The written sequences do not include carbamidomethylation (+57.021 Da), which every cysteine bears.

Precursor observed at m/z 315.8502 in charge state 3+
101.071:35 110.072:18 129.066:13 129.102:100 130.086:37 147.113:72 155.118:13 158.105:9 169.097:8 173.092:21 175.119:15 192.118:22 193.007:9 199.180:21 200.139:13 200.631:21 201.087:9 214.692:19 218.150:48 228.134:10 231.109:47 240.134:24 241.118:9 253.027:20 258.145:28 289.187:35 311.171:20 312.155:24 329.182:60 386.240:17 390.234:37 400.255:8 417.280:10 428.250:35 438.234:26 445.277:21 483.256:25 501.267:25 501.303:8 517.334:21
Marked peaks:
y1: 147.113
y2: 218.150
y3: 289.187
y4: 390.234
b2: 258.145
b3: 329.182
b4: 428.250
y1-H2O: 129.102
y1-NH3: 130.086
y2-H2O: 200.139
y5-NH3: 501.267
b2-H2O: 240.134
b2-NH3: 241.118
b3-H2O: 311.171
b3-NH3: 312.155
a4: 400.255
int. TA: 173.092
int. EA: 201.087
int. VQ: 228.134
Imm-Q: 101.071
Possible sequences:
* KEAVQTAAK 99%
Modified residues: none; Formula: C40H72N12O14; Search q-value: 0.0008; Measured neutral mass: 944.529 Da; Residues whose order the peaks leave open: K1-E2

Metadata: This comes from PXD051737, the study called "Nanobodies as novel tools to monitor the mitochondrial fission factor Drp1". The analysed material came from Homo sapiens. Experimental condition: strain: U2OS; material: cell lysate pull-down (bound fraction); extract: nanotrap immunoprecipitation. Digest: trypsin. These spectra were measured on Q Exactive HF. Processing: isotope clusters collapsed and converted to charge 1; other peaks left as measured.